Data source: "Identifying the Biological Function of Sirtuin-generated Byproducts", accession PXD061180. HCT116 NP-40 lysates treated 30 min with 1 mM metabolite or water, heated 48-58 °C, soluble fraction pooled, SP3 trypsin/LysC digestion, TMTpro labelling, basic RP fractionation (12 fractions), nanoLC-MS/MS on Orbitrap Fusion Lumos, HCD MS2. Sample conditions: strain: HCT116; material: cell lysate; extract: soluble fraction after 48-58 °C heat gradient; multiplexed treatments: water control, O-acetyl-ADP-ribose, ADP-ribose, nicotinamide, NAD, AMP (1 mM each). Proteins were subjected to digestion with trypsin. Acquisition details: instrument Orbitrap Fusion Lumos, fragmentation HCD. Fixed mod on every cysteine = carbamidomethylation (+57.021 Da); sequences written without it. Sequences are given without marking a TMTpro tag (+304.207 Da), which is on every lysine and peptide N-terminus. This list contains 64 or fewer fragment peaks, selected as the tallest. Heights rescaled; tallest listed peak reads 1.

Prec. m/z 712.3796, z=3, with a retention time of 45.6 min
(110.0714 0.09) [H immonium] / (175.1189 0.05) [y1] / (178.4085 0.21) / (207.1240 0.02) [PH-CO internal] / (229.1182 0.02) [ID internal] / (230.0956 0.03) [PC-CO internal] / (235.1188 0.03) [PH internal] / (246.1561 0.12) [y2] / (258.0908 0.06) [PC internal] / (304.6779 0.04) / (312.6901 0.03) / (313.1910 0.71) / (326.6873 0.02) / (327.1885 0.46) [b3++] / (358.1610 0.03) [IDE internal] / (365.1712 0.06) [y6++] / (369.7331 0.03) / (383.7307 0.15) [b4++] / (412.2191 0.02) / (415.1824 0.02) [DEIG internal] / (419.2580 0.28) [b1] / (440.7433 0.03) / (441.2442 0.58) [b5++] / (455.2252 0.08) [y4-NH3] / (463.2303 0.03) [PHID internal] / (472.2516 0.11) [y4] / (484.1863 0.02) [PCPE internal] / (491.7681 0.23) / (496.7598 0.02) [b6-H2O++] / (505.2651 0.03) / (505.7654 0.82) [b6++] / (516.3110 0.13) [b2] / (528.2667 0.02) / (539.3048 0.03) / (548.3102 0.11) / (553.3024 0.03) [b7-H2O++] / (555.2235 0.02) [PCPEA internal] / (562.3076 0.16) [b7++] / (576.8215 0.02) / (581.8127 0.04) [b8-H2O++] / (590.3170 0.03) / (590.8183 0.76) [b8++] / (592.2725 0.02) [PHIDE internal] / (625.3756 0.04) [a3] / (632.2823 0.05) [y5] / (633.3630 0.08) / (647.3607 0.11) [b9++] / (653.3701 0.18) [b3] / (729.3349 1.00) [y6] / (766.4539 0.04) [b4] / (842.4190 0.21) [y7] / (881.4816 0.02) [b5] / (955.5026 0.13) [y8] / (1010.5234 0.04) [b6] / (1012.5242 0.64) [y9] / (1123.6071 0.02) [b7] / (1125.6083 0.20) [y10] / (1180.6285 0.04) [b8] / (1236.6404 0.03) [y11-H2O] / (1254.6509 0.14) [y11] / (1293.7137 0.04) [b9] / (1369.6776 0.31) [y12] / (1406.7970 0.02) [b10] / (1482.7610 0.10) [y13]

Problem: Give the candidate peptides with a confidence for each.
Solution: NPHIDEIGLIPCPEAR
Match confidence: 0.99

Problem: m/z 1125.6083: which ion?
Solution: m/z: 1125.6083 | Ion: y10 | Description: the last 10 residues (IGLIPCPEAR), charge 1+

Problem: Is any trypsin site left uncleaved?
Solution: No missed cleavages.

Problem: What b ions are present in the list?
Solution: b1, b2, b3, b4, b5, b6, b7, b8, b9 and b10.